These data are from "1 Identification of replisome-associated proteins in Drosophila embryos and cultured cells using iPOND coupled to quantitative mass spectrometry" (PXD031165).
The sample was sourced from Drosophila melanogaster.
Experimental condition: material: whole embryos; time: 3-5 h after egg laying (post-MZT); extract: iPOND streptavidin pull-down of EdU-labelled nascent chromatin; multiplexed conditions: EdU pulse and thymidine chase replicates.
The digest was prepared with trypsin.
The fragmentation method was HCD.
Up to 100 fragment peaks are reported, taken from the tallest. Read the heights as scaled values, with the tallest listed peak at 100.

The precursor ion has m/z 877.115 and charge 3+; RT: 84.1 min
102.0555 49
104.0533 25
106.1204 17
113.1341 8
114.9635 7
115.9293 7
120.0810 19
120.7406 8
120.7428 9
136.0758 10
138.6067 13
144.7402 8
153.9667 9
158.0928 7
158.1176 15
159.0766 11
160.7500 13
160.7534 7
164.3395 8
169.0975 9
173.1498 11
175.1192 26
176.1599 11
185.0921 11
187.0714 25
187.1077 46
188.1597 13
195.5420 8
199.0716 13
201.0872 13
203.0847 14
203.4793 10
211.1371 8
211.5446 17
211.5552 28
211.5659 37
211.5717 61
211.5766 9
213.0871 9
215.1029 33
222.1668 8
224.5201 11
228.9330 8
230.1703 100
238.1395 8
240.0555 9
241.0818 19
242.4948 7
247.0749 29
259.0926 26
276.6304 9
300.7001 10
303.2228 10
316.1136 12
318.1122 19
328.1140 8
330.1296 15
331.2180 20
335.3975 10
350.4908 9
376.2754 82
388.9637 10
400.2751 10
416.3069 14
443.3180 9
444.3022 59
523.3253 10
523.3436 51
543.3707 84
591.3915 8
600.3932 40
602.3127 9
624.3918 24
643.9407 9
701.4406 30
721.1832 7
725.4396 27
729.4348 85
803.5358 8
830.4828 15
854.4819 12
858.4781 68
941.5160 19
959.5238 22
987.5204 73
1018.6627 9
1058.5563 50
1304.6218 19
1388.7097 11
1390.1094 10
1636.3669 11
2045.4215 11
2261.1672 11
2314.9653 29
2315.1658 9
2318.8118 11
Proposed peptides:
  (+229.16)-TIVGEEEAMDVDVASETTFK(+229.16), probability 99%
Modifications: a TMT 6/10/11-plex tag on the N-terminus and a TMT 6/10/11-plex tag on K20 | Formula: C108[13C]8H187N23[15N]2O41S | Theoretical neutral mass: 2628.3246 Da | From protein: Mini-chromosome maintenance complex-binding protein (CG3430, Q9VM60) | Precursor neutral mass: 2628.323 Da | Order not fixed by the main ion series: M9-D10, V11-A14
Explained peaks:
imm(E): 102.06
imm(M): 104.05
imm(F): 120.08
intact tag: 230.17
a_1+: 303.22
int GEE: 316.11
int AMD: 318.11
int EEA: 330.13
b_1+: 331.22
y_1+: 376.28
a_2+: 416.31
b_2+: 444.30
y_2+: 523.34
b_3+: 543.37
b_4+: 600.39
y_3+: 624.39
a_5+: 701.44
y_4+: 725.44
b_5+: 729.43
a_6+: 830.48
y_5+: 854.48
b_6+: 858.48
y_6+: 941.52
a_7+: 959.52
b_7+: 987.52
b_8+: 1058.56
b_10+: 1304.62